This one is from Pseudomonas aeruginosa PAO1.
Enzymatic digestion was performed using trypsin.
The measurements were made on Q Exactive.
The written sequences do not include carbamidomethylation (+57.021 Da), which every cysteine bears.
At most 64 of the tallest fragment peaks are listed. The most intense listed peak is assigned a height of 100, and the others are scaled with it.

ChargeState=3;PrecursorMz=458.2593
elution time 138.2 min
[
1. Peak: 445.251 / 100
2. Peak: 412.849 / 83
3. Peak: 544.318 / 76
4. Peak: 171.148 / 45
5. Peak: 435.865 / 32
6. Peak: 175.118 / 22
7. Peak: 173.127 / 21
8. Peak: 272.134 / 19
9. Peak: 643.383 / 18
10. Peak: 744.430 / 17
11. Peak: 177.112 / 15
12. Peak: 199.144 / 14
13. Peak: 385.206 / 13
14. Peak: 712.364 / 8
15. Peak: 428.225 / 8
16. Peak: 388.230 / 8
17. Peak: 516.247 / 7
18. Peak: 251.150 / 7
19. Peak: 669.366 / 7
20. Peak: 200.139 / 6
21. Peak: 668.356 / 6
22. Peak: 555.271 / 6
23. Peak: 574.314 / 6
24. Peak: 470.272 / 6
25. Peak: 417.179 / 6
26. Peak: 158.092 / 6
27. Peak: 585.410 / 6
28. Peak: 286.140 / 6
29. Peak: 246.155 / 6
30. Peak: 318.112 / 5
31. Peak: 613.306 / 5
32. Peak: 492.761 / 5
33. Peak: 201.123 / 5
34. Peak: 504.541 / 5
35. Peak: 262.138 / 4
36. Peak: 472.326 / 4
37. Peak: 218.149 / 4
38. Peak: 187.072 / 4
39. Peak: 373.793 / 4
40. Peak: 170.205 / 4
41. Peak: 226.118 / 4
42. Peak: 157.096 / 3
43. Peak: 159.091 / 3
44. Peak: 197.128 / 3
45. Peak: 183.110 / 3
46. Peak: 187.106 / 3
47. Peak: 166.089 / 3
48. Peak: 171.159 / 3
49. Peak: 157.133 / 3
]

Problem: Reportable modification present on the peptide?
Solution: Nope.

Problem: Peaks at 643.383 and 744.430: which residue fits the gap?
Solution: The residue mass of threonine (T) is 101.048, which matches the gap of 101.047.

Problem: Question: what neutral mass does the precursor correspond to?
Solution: 1371.756 Da, calculated as (m/z − 1.00728) × 3.

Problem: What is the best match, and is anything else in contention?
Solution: {"VVADMLTVVGVNR": 0.99}

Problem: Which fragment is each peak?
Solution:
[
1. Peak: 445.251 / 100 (y4+)
2. Peak: 412.849 / 83 (none)
3. Peak: 544.318 / 76 (y5+)
4. Peak: 171.148 / 45 (a2+)
5. Peak: 435.865 / 32 (none)
6. Peak: 175.118 / 22 (y1+)
7. Peak: 173.127 / 21 (internal-TV-CO)
8. Peak: 272.134 / 19 (y2-NH3+)
9. Peak: 643.383 / 18 (y6+)
10. Peak: 744.430 / 17 (y7+)
11. Peak: 177.112 / 15 (none)
12. Peak: 199.144 / 14 (b2+)
13. Peak: 385.206 / 13 (b4+)
14. Peak: 712.364 / 8 (b7-H2O+)
15. Peak: 428.225 / 8 (y4-NH3+)
16. Peak: 388.230 / 8 (y3+)
17. Peak: 516.247 / 7 (b5+)
18. Peak: 251.150 / 7 (none)
19. Peak: 669.366 / 7 (none)
20. Peak: 200.139 / 6 (none)
21. Peak: 668.356 / 6 (none)
22. Peak: 555.271 / 6 (none)
23. Peak: 574.314 / 6 (none)
24. Peak: 470.272 / 6 (none)
25. Peak: 417.179 / 6 (internal-VADM)
26. Peak: 158.092 / 6 (y1-NH3+)
27. Peak: 585.410 / 6 (none)
28. Peak: 286.140 / 6 (internal-VAD)
29. Peak: 246.155 / 6 (none)
30. Peak: 318.112 / 5 (internal-ADM)
31. Peak: 613.306 / 5 (none)
32. Peak: 492.761 / 5 (none)
33. Peak: 201.123 / 5 (internal-TV)
34. Peak: 504.541 / 5 (none)
35. Peak: 262.138 / 4 (none)
36. Peak: 472.326 / 4 (none)
37. Peak: 218.149 / 4 (none)
38. Peak: 187.072 / 4 (internal-AD)
39. Peak: 373.793 / 4 (none)
40. Peak: 170.205 / 4 (none)
41. Peak: 226.118 / 4 (none)
42. Peak: 157.096 / 3 (internal-VG)
43. Peak: 159.091 / 3 (none)
44. Peak: 197.128 / 3 (none)
45. Peak: 183.110 / 3 (internal-TV-H2O)
46. Peak: 187.106 / 3 (none)
47. Peak: 166.089 / 3 (none)
48. Peak: 171.159 / 3 (none)
49. Peak: 157.133 / 3 (none)
]